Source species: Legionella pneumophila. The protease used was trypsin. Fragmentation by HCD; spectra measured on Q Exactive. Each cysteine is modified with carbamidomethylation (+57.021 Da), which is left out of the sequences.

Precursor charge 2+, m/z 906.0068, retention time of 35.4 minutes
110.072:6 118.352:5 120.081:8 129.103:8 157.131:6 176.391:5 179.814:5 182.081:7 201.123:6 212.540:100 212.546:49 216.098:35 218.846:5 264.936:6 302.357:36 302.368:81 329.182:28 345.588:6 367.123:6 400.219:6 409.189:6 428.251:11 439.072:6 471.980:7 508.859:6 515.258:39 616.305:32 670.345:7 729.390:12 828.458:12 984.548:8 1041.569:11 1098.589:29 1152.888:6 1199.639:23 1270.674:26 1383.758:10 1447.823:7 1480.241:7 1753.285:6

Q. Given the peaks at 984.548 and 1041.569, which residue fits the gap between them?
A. The two peaks differ by 57.021; this matches glycine (G), residue mass 57.021.

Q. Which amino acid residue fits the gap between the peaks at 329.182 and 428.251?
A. The separation is 99.069, consistent with valine (V) at residue mass 99.068.

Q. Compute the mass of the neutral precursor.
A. 1809.999 Da, the result of (m/z minus 1.00728) times 2.

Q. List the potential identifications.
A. TNIVLATGGGVVITPENR 0.99

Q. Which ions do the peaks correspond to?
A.
515.258  y4
216.098  b2
616.305  y5
1098.589  y11
329.182  b3
1270.674  y13
1199.639  y12
729.390  y6
828.458  y7
428.251  b4
1041.569  y10
1383.758  y14
984.548  y9

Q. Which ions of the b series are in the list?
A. b2, b3 and b4.

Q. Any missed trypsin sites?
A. Missed sites: 0.

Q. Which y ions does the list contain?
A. y4, y5, y6, y7, y9, y10, y11, y12, y13 and y14.